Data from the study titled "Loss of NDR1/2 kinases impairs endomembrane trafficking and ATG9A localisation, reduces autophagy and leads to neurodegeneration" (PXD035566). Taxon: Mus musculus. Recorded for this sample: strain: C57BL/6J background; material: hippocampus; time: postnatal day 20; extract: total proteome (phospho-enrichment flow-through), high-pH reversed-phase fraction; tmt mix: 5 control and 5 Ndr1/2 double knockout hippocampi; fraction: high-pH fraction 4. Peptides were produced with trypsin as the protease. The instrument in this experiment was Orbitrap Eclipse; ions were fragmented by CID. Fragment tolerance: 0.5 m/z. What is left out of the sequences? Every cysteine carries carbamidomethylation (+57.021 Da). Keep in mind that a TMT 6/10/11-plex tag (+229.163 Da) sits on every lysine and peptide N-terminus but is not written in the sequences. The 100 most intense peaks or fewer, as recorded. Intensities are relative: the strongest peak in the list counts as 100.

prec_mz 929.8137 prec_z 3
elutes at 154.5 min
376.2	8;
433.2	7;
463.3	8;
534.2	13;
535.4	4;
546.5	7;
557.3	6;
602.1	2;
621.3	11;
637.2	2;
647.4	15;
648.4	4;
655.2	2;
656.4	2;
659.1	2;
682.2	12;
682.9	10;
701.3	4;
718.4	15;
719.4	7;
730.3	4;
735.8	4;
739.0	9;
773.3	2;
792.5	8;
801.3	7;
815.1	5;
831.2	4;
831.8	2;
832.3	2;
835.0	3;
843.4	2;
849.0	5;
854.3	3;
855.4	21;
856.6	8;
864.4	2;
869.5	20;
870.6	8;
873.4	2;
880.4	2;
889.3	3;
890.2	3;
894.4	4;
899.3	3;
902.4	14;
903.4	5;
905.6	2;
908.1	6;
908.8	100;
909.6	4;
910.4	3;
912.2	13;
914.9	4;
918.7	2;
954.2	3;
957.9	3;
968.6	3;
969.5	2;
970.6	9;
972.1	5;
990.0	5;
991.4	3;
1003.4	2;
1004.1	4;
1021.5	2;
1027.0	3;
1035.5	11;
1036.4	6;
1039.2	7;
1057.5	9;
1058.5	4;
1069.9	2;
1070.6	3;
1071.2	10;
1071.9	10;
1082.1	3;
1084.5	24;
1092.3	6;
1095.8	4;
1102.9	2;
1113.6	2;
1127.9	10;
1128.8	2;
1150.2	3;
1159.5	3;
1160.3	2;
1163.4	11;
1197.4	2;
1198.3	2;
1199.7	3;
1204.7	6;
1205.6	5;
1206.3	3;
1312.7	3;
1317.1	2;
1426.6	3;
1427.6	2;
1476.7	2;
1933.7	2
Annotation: 376.2 y1; 463.3 y2; 534.2 y3; 621.3 b3; 647.4 y4; 648.4 y4 13C; 682.2 b9 2+; 718.4 y5 or b4; 739.0 b10 2+; 855.4 y6; 968.6 y7; 969.5 y7 13C; 991.4 b6; 1035.5 b15 2+ or y16 2+; 1071.2 b16 2+; 1084.5 y17 2+; 1127.9 b17 2+; 1163.4 b18 2+; 1476.7 b10
First choice: M(ox)EDPICENEILETLHAIASK
ID confidence: near certain
Molecular formula: C114[13C]8H201N27[15N]2O40S2 | Calculated monoisotopic mass: 2786.4236 Da | Precursor mass error: -1.6 ppm | Explained intensity: 30% | Bond coverage: 10 of 19 | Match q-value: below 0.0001 | From protein: Glycine dehydrogenase (decarboxylating), mitochondrial (Gldc, Q91W43) | Neutral mass: 2786.419 Da | Order not shown by the fragments: M1-D3, P4-C6, E7-E9, L11-T13, H15-A16